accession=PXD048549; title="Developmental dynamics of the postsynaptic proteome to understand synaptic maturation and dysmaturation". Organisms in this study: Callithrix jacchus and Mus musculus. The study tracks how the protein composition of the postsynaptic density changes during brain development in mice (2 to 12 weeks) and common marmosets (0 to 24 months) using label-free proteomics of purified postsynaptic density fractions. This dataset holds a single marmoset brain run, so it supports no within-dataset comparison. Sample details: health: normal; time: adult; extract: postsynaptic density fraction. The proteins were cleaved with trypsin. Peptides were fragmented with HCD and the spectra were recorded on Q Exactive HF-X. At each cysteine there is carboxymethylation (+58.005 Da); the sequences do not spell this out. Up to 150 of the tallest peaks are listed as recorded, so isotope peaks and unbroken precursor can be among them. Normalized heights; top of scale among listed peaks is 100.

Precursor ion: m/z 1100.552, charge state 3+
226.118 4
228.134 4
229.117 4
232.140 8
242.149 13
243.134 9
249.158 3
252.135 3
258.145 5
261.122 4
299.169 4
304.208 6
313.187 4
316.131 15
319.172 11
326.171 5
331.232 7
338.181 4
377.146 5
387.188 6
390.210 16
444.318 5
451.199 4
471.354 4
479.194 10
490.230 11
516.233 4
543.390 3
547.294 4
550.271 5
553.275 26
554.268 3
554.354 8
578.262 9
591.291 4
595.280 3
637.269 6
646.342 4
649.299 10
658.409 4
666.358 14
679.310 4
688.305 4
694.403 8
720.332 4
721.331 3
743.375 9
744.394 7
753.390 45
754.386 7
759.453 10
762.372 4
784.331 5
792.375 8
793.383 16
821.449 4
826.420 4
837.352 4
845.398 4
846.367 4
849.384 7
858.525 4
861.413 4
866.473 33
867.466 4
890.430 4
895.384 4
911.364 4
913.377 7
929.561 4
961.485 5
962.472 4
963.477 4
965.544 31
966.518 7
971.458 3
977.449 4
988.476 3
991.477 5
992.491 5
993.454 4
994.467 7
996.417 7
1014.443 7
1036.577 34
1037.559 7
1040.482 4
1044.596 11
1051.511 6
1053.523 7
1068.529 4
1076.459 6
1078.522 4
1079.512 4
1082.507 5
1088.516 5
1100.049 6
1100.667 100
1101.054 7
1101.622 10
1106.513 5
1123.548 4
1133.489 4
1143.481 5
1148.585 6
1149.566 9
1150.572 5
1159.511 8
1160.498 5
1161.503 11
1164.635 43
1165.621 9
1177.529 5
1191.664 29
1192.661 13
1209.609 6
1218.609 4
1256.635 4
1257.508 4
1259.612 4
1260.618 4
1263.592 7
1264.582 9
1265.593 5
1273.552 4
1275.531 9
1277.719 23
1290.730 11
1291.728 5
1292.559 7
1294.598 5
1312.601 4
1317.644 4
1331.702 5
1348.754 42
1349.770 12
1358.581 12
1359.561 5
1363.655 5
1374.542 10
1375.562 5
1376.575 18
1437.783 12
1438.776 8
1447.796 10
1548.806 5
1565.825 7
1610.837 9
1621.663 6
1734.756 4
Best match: EIYTHVTCATDTNNIQFVFDAVTDVIIAK (prob. 90%)
Modifications: only the fixed ones
Matched intensity: 16%
Bond coverage: 18 of 28
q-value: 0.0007
Precursor neutral mass: 3298.634 Da
Labelled peaks: 1191.664 y11, 1192.661 y11 isotope, 1437.783 y13, 1290.730 y12, 1044.596 y10, 759.453 y7, 743.375 b6, 243.134 b2, 1159.511 b10-H2O, 1438.776 y13 isotope, 331.232 y3, 1292.559 b11, 1053.523 y19-NH3 2+, 1621.663 b14, 1076.459 b9, 444.318 y4, 1375.562 b12-H2O, 1177.529 b10, 1291.728 y12 isotope, 1548.806 y14-NH3, 929.561 y9, 826.420 b7-H2O, 1734.756 b15, 1312.601 b23-H2O 2+, 688.305 b12-H2O 2+, 658.409 y6, 858.525 y8, 543.390 y5